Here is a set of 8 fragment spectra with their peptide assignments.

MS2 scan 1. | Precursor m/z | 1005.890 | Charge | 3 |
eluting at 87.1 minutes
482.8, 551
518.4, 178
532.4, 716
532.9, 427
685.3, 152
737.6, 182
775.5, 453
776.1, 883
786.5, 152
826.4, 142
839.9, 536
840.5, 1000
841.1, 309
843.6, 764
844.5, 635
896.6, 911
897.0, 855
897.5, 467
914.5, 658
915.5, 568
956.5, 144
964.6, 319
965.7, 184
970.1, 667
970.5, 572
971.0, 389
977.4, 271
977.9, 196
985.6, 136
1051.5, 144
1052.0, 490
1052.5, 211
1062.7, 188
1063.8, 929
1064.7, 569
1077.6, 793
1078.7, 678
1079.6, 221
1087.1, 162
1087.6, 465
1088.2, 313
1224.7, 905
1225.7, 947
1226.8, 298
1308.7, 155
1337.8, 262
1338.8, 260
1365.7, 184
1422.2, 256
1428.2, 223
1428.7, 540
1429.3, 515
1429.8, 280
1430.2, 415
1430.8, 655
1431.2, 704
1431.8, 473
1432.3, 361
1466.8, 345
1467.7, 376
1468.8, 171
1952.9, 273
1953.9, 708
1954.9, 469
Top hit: (tmtpro)-K(tmtpro)VQVPNC(cam)DEIFYAGTGNLLLR (firm, 99%)
Explained peaks: [(685.3, "y6+"), (786.5, "y7+"), (843.6, "y8+"), (914.5, "y9+"), (1077.6, "y10+"), (1224.7, "y11+"), (1337.8, "y12+"), (1466.8, "y13+"), (1952.9, "y17+"), (977.4, "y17++"), (737.6, "b1+"), (964.6, "b3+"), (482.8, "b3++"), (1063.8, "b4+"), (532.4, "b4++"), (775.5, "b8++"), (839.9, "b9++"), (896.6, "b10++"), (970.1, "b11++"), (1052.0, "b12++"), (1087.6, "b13++"), (1308.7, "b18++"), (965.7, "b3+ isotope"), (1064.7, "b4+ isotope"), (1078.7, "y10+ isotope"), (1338.8, "y12+ isotope"), (1467.7, "y13+ isotope")]

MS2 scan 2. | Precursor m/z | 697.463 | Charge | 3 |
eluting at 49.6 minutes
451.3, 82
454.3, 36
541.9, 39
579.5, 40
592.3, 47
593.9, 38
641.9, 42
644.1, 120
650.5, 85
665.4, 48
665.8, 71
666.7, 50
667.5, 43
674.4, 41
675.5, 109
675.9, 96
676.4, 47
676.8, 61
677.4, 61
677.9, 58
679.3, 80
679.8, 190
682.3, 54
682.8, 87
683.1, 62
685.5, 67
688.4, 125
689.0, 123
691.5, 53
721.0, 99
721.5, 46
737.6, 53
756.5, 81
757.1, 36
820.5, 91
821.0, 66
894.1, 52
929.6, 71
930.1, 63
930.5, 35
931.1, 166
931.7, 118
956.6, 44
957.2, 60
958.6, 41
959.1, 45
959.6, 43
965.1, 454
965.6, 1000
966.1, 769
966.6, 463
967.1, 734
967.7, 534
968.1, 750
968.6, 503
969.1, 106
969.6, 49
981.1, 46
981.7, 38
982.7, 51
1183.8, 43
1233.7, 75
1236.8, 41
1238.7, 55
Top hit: (tmtpro)-K(tmtpro)AVTK(tmtpro)AQK(tmtpro) (good, 90%)
Explained peaks: [(451.3, "y1+"), (579.5, "y2+"), (650.5, "y3+"), (1183.8, "y5+"), (592.3, "y5++"), (641.9, "y6++"), (677.4, "y7++"), (737.6, "b1+"), (721.0, "b5++"), (756.5, "b6++"), (820.5, "b7++")]

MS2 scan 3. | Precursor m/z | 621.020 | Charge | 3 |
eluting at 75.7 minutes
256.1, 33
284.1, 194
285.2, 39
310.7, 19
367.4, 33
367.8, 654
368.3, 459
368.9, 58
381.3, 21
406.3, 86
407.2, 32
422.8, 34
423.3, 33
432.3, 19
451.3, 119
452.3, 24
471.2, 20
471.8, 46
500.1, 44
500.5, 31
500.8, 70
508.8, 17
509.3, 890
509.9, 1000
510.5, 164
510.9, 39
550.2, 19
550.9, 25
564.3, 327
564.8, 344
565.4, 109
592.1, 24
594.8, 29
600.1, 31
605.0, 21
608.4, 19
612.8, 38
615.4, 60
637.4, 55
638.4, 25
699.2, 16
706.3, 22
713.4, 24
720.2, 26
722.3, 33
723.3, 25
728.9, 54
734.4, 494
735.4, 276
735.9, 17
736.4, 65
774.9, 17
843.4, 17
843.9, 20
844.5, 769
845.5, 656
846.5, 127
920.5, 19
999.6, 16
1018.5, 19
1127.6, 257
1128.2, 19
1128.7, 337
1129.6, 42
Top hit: (tmtpro)-TPPPFPGEPWK(tmtpro) (firm, 99%)
Explained peaks: [(451.3, "y1+"), (637.4, "y2+"), (734.4, "y3+"), (367.8, "y3++"), (920.5, "y5+"), (509.3, "y6++"), (406.3, "b1+"), (844.5, "b5+"), (422.8, "b5++"), (1127.6, "b8+"), (564.8, "b8++"), (612.8, "b9++"), (407.2, "b1+ isotope"), (452.3, "y1+ isotope"), (638.4, "y2+ isotope"), (735.4, "y3+ isotope")]

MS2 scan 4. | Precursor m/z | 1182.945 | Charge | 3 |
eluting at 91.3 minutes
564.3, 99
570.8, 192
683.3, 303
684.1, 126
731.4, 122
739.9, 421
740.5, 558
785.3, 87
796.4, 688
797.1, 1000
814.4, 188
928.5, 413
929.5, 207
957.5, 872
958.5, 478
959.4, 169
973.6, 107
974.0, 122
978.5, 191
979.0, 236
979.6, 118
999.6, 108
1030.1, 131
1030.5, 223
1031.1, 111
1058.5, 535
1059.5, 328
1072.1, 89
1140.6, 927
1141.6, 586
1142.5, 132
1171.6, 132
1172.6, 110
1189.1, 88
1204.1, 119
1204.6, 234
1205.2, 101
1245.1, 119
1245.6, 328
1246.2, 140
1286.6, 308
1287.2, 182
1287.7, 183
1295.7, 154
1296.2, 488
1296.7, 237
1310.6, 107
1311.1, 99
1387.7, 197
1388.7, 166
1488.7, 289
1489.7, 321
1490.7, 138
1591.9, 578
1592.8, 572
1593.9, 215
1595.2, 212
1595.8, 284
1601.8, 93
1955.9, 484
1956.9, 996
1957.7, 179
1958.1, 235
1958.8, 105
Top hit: (tmtpro)-MQHLNPDPQLIPEQITTDITPEC(cam)LVSPR (firm, 99%)
Explained peaks: [(731.4, "y6+"), (957.5, "y8+"), (1058.5, "y9+"), (1171.6, "y10+"), (1286.6, "y11+"), (1387.7, "y12+"), (1488.7, "y13+"), (1601.8, "y14+"), (1955.9, "y17+"), (978.5, "y17++"), (1204.6, "y21++"), (1310.6, "y23++"), (564.3, "b2+"), (814.4, "b4+"), (928.5, "b5+"), (1140.6, "b7+"), (570.8, "b7++"), (739.9, "b10++"), (1591.9, "b11+"), (973.6, "b14++"), (1030.5, "b15++"), (1189.1, "b18++"), (1245.6, "b19++"), (1295.7, "b20++"), (1595.2, "b25++"), (683.3, "b9++ or b3-H2O+"), (796.4, "b11++ or b4-H2O+"), (929.5, "b5+ isotope"), (958.5, "y8+ isotope"), (1059.5, "y9+ isotope"), (1141.6, "b7+ isotope"), (1172.6, "y10+ isotope"), (1388.7, "y12+ isotope"), (1489.7, "y13+ isotope"), (1592.8, "b11+ isotope")]

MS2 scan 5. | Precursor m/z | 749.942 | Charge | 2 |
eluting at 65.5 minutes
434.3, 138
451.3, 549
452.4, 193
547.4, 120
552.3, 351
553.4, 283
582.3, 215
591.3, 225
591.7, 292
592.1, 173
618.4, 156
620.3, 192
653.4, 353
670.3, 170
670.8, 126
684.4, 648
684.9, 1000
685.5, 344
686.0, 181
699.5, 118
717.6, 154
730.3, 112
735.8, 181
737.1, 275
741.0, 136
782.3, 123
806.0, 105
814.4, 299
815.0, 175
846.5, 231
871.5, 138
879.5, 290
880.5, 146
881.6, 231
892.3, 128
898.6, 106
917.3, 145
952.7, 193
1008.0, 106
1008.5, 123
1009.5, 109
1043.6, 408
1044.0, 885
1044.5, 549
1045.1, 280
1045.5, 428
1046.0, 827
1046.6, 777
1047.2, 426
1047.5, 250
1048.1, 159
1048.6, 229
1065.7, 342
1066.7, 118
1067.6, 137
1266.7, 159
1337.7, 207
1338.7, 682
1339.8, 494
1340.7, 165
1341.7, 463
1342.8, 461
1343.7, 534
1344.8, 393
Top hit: (tmtpro)-ELAVEAMK(tmtpro) (good, 90%)
Explained peaks: [(451.3, "y1+"), (582.3, "y2+"), (653.4, "y3+"), (782.3, "y4+"), (881.6, "y5+"), (952.7, "y6+"), (1065.7, "y7+"), (434.3, "b1+"), (547.4, "b2+"), (618.4, "b3+"), (717.6, "b4+"), (846.5, "b5+"), (699.5, "b4-H2O+"), (741.0, "p-H2O++"), (452.4, "y1+ isotope"), (1066.7, "y7+ isotope")]

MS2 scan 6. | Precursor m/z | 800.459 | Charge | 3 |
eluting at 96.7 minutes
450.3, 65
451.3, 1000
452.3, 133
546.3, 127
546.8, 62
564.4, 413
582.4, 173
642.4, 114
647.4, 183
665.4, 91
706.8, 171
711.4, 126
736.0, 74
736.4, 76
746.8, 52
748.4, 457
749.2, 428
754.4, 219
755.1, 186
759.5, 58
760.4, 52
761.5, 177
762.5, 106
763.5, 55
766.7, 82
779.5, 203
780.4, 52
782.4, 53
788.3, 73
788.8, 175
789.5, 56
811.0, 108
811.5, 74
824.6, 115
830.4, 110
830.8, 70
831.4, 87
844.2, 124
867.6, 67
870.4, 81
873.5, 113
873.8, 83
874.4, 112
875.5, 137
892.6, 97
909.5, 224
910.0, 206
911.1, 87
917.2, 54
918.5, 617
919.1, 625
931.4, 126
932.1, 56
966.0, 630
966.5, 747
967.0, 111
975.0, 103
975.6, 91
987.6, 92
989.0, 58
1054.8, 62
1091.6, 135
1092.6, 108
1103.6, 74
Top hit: (tmtpro)-SQDIPFVSTDIINTLK(tmtpro) (good, 90%)
Explained peaks: [(451.3, "y1+"), (564.4, "y2+"), (665.4, "y3+"), (779.5, "y4+"), (892.6, "y5+"), (748.4, "b4+"), (1091.6, "b7+"), (754.4, "b11++"), (811.0, "b12++"), (918.5, "b14++"), (975.0, "b15++"), (647.4, "y3-H2O+"), (761.5, "y4-H2O+"), (875.5, "y5-NH3+"), (1103.6, "y7-NH3+"), (909.5, "b14-H2O++"), (966.0, "b15-H2O++"), (452.3, "y1+ isotope"), (780.4, "y4+ isotope"), (1092.6, "b7+ isotope")]

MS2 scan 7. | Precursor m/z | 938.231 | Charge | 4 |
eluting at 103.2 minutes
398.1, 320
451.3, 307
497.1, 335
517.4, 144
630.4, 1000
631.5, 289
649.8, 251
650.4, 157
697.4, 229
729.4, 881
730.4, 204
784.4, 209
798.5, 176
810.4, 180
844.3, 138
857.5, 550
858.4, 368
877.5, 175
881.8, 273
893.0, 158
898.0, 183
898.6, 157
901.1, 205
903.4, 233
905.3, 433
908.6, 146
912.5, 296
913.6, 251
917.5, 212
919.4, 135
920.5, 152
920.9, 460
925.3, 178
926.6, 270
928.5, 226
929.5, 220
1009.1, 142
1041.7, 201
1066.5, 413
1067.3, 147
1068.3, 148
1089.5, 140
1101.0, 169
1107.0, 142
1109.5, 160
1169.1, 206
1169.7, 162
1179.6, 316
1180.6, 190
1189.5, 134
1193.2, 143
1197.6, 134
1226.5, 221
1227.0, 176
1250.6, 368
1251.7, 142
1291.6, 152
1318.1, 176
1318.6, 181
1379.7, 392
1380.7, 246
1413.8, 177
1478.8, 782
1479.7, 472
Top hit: (tmtpro)-VLLPAQDQEDPEEFYVLSETTLAQPQSLER (good, 90%)
Explained peaks: [(729.4, "y6+"), (857.5, "y7+"), (928.5, "y8+"), (1169.1, "y20++"), (1226.5, "y21++"), (1291.6, "y22++"), (517.4, "b2+"), (630.4, "b3+"), (798.5, "b5+"), (926.6, "b6+"), (1169.7, "b8+"), (1413.8, "b10+"), (1089.5, "b16++"), (1189.5, "b18++"), (908.6, "b6-H2O+"), (898.6, "a6+"), (1041.7, "b7+ or y9+"), (631.5, "b3+ isotope"), (730.4, "y6+ isotope"), (858.4, "y7+ isotope")]

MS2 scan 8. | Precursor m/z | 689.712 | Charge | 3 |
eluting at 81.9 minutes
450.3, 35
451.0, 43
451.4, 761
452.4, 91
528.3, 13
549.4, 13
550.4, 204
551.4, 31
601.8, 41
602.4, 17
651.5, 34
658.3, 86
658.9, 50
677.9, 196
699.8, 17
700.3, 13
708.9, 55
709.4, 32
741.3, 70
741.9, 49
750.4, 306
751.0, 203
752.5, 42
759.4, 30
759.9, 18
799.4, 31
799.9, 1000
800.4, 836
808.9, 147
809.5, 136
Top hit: (tmtpro)-FVNSTGYLTEAEK(tmtpro) (good, 90%)
Explained peaks: [(451.4, "y1+"), (651.5, "y3+"), (658.3, "y9++"), (551.4, "b2+"), (752.5, "b4+"), (708.9, "b10++"), (808.9, "b12++ or y12++")]

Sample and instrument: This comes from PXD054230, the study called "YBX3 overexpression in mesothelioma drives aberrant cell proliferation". Taxonomy: Homo sapiens. The study examines changes in RNA-binding proteins in malignant pleural mesothelioma using orthogonal organic phase separation (OOPS). Interfaces (RNA-bound proteins) and inputs (total proteome) of three patient-derived mesothelioma cell lines and healthy primary control cells grown under standard conditions were TMT-multiplexed and analysed, with each deposited result covering all cell lines. Conditions of this sample: material: cultured cells; mixed conditions: mesothelioma patient-derived cell lines 7T, 8T, 13T and healthy primary control cells. Cleaved with trypsin. MS2 spectra: CID, acquired on Orbitrap Fusion Lumos. Fragments were measured at unit resolution, so match them within 0.5 m/z.